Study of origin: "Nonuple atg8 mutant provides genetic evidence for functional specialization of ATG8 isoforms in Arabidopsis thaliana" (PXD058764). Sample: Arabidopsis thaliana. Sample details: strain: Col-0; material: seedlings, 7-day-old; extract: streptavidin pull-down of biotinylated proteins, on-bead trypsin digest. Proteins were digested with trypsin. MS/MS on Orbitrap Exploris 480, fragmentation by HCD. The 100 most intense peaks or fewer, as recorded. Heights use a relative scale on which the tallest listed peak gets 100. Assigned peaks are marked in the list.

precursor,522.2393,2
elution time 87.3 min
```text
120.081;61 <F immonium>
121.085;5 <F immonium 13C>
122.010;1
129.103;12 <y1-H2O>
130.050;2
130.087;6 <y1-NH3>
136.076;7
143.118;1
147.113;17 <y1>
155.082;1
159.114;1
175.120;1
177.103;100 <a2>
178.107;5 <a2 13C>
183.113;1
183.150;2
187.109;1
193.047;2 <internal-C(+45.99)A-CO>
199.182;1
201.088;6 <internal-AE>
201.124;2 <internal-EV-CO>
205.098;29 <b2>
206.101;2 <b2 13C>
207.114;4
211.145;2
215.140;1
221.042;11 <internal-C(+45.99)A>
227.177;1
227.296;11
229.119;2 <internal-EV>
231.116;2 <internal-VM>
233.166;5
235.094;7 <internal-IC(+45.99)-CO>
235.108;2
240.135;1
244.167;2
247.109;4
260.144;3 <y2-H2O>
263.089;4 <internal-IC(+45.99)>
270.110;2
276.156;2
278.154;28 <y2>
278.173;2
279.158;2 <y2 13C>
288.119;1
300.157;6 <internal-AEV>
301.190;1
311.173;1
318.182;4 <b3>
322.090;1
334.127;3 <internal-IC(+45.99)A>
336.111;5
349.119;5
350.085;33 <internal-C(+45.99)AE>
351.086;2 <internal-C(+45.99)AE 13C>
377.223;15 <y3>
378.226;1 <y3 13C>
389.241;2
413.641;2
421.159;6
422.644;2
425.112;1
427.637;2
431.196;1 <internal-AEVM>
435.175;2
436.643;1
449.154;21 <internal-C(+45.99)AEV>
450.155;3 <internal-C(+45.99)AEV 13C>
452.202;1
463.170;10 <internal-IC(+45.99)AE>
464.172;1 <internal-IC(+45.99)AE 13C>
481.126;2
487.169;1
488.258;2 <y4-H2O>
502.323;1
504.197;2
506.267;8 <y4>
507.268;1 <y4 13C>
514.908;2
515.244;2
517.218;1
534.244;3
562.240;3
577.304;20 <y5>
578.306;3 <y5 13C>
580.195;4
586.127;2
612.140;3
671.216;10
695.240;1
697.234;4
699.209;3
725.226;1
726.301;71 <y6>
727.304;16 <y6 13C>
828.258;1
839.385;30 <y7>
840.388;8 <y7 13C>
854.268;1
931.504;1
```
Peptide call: GFIC(+45.99)AEVMK - near certain, 99%
Elemental formula: C45H74N10O12S3
Theoretical neutral mass: 1042.4650 Da
Cleavages seen: 7 of 8
Protein: Obg-like ATPase 1 (YchF1, Q9SA73)
Location: 340-348
Observed mass: 1042.464 Da
Residues whose order the peaks leave open: G1-F2